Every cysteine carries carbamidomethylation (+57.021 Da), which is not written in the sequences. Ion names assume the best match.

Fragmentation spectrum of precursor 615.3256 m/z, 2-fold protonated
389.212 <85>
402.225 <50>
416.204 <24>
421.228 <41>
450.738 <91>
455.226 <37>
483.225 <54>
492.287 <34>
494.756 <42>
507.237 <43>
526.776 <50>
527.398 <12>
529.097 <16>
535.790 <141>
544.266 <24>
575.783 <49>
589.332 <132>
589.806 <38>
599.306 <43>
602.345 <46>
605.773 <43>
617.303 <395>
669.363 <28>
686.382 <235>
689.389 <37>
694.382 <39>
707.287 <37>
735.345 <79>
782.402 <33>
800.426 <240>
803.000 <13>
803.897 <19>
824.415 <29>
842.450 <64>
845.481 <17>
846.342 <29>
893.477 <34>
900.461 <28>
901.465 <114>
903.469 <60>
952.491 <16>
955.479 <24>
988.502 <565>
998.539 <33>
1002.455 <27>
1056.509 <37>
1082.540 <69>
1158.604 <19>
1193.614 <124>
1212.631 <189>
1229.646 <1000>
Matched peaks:
  389.212 y3
  421.228 b8++
  494.756 y8++
  544.266 b6
  589.332 y4
  669.363 y5-NH3
  686.382 y5
  800.426 y6
  824.415 b8-NH3
  901.465 y7
  955.479 b9
  988.502 y8
  1158.604 y10
  1229.646 parent
Proposed sequence: AGISTNPK(+72.02)NQK
Posterior probability: 90%
Calculated mass: 1228.6412 Da
Precursor mass error: -3.7 ppm
Share of listed intensity explained: 55%
Bond coverage: 8 of 10
Protein: Thioredoxin reductase 2, mitochondrial (Txnrd2, Q9JLT4)

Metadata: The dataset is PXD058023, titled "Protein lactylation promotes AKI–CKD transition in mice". In terms of species, the sample is from Mus musculus. Sample details: material: kidney. Digestion of the proteins employed trypsin. Note that the instrument was timsTOF Pro. Processing: isotope clusters collapsed and converted to charge 1; other peaks left as measured.